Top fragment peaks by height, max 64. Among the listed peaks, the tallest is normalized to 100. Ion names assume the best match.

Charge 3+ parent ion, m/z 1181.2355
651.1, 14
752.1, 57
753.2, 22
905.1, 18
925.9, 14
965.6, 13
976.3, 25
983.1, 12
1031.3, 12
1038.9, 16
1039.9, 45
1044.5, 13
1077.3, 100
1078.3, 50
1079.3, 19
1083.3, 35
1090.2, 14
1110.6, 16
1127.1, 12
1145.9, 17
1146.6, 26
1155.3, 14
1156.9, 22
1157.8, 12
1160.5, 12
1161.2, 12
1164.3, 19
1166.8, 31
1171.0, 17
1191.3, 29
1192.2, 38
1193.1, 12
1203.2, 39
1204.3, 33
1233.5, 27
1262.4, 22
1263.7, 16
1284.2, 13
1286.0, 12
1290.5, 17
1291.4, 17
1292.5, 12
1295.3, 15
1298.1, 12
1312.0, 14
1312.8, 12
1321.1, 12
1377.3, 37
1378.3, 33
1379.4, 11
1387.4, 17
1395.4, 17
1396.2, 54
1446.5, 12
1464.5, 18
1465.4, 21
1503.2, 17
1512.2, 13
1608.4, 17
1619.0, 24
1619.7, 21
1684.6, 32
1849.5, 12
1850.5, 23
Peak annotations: 651.1 y5; 752.1 y6; 1077.3 y9; 1191.3 y10; 1262.4 y11; 1464.5 y13; 1512.2 y27++; 905.1 b6; 976.3 b7; 1090.2 b8; 1203.2 b9; 1290.5 b10; 1849.5 b15; 983.1 b16++; 1039.9 b17++; 1395.4 b24++; 1684.6 b29++; 1166.8 b20-H2O++; 1083.3 y19++ or b18++; 1377.3 y12 or b11; 1446.5 y13-H2O or b25++; 753.2 y6 M+1; 1078.3 y9 M+1; 1204.3 b9 M+1; 1291.4 b10 M+1
Proposed peptides:
* [+229.1629]-SDSWSLANLSSTEEIDLSDANPEVTMTMLR: fairly high
Mods: a TMT 6/10/11-plex tag on the N-terminus; Formula: C146[13C]4H242N37[15N]O56S2; Theoretical neutral mass: 3540.6803 Da; Share of listed intensity explained: 51%; Cleavages seen: 15 of 29; Protein match: Rabankyrin-5 (Ankfy1, Q810B6); Position in protein: 90-119; Protein's organism: Mus musculus

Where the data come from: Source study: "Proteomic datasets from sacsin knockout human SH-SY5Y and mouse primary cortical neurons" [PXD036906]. Sample species: Mus musculus. Peptides were produced with trypsin as the protease. Fragmentation was done with CID. Expect fragment mass errors of up to 0.5 m/z.